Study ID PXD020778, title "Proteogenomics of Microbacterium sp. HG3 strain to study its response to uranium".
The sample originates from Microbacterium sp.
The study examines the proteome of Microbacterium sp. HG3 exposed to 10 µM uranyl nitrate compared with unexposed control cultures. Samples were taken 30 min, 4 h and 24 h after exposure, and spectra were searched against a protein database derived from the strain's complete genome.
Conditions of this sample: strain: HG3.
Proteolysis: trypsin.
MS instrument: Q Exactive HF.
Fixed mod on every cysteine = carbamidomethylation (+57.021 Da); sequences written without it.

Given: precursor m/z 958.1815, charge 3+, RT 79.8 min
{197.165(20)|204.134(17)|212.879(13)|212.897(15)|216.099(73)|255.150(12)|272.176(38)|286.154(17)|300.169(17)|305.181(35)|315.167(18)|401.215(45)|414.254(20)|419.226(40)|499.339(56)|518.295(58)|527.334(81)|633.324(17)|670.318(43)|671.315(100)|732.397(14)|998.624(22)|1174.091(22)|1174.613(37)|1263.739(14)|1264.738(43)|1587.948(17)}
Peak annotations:
204.134,y2
305.181,y3
419.226,y4
518.295,y5
633.324,y6
732.397,y7
414.254,b3
527.334,b4
401.215,y4-18
499.339,a4
315.167,internal VNT
Proposed peptide: KVWLPSGGSLVIDRTEAMTVVDVNTGK (good, 90%)
Precursor error: +2.2 ppm
Explained intensity: 44%
Backbone bonds with an ion: 8 of 26
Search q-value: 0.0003
Observed mass: 2871.523 Da